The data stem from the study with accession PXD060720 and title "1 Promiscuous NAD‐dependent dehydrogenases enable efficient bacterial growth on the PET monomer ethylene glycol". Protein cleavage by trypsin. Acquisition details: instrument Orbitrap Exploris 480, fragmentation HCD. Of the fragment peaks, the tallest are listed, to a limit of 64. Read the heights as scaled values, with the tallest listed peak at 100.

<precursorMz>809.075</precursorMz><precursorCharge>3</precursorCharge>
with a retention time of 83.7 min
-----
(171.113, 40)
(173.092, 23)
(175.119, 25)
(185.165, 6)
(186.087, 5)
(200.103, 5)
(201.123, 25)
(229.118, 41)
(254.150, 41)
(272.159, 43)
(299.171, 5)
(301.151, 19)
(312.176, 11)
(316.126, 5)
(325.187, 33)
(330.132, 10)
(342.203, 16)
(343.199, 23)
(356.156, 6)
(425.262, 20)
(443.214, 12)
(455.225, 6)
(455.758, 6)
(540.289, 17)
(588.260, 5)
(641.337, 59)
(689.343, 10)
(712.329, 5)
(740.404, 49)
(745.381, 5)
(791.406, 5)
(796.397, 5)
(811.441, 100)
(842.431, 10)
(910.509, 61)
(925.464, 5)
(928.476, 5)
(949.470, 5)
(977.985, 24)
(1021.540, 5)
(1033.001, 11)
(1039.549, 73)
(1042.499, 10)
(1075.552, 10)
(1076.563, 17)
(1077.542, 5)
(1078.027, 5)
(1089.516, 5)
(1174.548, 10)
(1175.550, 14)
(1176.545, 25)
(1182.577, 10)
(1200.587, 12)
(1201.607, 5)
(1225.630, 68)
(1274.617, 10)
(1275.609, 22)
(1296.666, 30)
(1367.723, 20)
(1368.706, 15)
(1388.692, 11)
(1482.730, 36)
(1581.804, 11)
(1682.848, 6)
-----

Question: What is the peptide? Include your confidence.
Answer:
1. AVTAQGSGATVDAAWEVAVTDLHR, 99%

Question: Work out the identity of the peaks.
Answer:
b2	171.113
int(TA)	173.092
y1	175.119
int(QG)	186.087
int(AQ)	200.103
int(VT)	201.123
int(EV)	229.118
b3-H2O	254.150
b3	272.159
int(TAQ)	301.151
y2	312.176
int(WE)	316.126
b4-H2O	325.187
b4	343.199
y3	425.262
y8++	455.758
y4	540.289
y5	641.337
y6	740.404
y14++	791.406
y7	811.441
y8	910.509
b11-H2O	925.464
y18++	949.470
y19++	977.985
y9-H2O	1021.540
y20-H2O++	1033.001
y9	1039.549
y21++	1077.542
b14-H2O	1182.577
b14	1200.587
y10	1225.630
y11	1296.666
y13	1482.730
y14	1581.804
y15	1682.848

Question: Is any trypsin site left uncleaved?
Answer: None present.